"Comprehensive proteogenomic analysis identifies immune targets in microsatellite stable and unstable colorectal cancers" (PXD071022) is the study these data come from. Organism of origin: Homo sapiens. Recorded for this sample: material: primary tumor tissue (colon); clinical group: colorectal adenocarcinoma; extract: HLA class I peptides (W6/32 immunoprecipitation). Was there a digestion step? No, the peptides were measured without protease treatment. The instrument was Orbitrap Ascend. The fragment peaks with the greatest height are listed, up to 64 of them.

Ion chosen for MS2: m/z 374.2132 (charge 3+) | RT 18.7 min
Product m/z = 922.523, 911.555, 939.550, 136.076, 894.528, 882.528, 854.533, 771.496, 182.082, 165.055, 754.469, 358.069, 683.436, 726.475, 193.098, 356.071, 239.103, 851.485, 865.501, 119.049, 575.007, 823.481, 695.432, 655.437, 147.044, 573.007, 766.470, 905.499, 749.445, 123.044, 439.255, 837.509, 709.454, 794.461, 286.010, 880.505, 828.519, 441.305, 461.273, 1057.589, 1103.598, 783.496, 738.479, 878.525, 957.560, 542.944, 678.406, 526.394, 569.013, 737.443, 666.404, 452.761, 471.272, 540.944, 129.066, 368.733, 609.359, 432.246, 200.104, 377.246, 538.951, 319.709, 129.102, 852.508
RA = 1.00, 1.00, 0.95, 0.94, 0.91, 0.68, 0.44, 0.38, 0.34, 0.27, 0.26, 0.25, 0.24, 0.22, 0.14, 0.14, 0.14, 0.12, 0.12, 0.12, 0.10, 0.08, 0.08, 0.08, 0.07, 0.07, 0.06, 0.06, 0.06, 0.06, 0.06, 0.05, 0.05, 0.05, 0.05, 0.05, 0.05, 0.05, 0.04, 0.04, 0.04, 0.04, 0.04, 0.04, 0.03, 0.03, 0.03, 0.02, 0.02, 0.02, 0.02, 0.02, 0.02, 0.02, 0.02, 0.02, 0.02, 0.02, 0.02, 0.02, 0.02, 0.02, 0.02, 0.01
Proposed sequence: RKRLEAQGY, firm, 99%
Formula: C48H81N17O14 | Explained intensity: 63% | Backbone bonds with an ion: 5 of 8 | Stretches of unproven order: R1-R3, L4-E5
Marked peaks: immonium Y 136.076, y1 182.082, int. AQ 200.104, y2 239.103, b6-H2O^2+ 368.733, b3 441.305, b8-H2O^2+ 461.273, a5 655.437, b5-NH3 666.404, b5 683.436, a6 726.475, b6-NH3 737.443, b6 754.469, a7 854.533, b7-NH3 865.501, b7 882.528, a8 911.555, b8-NH3 922.523, b8 939.550